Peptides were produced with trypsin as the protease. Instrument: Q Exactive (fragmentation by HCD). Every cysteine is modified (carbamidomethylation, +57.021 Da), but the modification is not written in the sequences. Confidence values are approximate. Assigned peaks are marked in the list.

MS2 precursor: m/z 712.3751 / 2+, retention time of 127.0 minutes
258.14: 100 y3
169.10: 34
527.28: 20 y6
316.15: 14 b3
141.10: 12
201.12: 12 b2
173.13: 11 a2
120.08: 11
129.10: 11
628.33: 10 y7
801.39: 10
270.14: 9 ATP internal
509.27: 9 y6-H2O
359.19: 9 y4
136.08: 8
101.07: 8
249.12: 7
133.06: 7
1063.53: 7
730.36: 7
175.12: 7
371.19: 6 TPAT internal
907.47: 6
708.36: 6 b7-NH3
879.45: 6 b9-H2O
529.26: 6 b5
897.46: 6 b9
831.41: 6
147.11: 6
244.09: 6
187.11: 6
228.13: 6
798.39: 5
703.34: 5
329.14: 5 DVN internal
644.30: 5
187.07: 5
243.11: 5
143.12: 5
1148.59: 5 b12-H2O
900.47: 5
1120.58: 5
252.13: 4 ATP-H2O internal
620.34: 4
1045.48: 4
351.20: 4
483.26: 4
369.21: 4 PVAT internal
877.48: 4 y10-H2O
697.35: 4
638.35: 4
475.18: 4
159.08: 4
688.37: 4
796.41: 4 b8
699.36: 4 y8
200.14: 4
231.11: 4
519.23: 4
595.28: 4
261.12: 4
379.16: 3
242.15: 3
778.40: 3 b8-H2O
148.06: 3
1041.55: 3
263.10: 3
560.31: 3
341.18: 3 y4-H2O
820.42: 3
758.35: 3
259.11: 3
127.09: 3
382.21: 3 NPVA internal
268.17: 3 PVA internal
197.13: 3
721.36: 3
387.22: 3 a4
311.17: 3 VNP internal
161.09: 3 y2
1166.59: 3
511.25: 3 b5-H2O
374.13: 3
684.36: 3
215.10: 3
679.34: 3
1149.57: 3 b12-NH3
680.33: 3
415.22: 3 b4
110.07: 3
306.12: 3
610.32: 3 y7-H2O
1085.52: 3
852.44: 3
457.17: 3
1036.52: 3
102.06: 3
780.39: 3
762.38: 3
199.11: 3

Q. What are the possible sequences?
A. TVDVNPVATPATPAA
Assignment confidence: very high

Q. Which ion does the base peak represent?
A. The identity of the m/z 258.14 peak is y3: the last 3 residues (PAA), charge 1+.

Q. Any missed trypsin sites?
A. None were missed.

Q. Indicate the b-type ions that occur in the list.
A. b2, b3, b4, b5, b8 and b9.

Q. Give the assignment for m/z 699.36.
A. Ion y8 is the peak at m/z 699.36: the last 8 residues (ATPATPAA), charge 1+.